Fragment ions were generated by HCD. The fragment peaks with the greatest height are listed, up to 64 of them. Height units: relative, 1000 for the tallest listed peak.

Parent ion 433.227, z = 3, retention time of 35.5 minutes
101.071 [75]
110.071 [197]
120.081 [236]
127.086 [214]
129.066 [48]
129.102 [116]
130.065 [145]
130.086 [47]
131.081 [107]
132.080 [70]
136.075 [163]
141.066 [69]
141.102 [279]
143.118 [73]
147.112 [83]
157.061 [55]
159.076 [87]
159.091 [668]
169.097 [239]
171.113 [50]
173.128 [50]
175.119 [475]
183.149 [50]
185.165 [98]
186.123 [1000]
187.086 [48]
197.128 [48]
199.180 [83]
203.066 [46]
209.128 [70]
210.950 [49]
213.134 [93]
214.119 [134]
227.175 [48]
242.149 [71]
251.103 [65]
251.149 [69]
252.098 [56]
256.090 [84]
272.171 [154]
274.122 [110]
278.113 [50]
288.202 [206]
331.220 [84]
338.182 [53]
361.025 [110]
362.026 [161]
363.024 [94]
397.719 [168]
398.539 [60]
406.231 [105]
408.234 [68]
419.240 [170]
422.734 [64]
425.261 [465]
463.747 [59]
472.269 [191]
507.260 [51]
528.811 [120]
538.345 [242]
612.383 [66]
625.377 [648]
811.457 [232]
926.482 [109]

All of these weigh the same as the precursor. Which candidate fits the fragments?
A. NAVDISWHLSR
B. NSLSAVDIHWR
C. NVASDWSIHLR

Choose C, NVASDWSIHLR. Matched b and y ion counts: 2 for A, 1 for B and 12 for C.

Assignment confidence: near certain
Peak identities: a2 (186.123); immonium W (159.091); y5 (625.377); y1 (175.119); y3 (425.261); y4 (538.345); y6 (811.457); y2 (288.202); immonium H (110.071); y6-NH3²⁺ (397.719); b2 (214.119); y7 (926.482); int. AS-CO (131.081); y6²⁺ (406.231); y3²⁺ (213.134); int. AS (159.076); int. VA-CO (143.118); int. IH (251.149); int. AS-H2O (141.066); y3-NH3 (408.234); y7²⁺ (463.747); int. SIH (338.182); y8²⁺ (507.260); int. VA (171.113); int. SD (203.066)